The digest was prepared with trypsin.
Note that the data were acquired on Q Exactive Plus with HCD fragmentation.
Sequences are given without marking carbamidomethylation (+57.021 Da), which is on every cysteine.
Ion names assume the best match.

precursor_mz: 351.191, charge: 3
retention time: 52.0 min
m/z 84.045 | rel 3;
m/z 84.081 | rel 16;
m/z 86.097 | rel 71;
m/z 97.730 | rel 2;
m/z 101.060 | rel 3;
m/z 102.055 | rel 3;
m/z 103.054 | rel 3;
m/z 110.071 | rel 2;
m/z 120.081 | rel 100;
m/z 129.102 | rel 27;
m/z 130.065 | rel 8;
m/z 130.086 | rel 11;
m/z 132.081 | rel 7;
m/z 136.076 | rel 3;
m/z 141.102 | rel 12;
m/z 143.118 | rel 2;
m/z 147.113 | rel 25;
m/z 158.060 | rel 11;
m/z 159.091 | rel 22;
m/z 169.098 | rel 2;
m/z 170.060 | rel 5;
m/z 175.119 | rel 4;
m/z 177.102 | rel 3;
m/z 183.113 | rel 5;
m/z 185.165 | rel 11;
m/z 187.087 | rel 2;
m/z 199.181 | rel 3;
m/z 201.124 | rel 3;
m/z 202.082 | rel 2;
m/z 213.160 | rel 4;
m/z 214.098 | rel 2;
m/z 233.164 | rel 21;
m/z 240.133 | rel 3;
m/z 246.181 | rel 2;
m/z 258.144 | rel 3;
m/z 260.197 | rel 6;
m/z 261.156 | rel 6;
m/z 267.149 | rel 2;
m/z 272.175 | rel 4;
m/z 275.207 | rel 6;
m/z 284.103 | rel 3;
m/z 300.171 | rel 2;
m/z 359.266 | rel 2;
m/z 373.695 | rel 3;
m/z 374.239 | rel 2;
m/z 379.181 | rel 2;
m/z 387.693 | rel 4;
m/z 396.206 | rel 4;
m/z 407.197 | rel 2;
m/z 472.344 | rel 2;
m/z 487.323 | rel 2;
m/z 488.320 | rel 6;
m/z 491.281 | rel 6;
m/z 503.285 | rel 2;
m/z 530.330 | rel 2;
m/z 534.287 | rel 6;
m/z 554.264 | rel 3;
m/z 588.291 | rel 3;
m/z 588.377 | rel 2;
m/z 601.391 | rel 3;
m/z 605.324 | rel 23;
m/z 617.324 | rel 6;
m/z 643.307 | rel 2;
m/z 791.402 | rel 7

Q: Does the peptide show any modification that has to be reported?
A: No modifications to list.

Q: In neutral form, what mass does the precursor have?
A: Result 1050.551 Da; calc: (m/z − 1.00728) × 3.

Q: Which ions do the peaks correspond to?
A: 84.045: E-H2O immonium, 84.081: K-NH3 immonium, 86.097: L/I immonium, 102.055: E immonium, 120.081: F immonium, 129.102: y1-H2O, 130.086: y1-NH3, 147.113: y1, 159.091: W immonium, 202.082: int NS, 233.164: a2, 240.133: int EK-H2O, 258.144: int EK, 261.156: b2, 272.175: int IW-CO, 275.207: y2, 300.171: int IW, 387.693: y6-NH3 2+, 396.206: y6 2+, 491.281: y4, 605.324: y5, 791.402: y6

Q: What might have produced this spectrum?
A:
1. FIWNSEKK (0.99)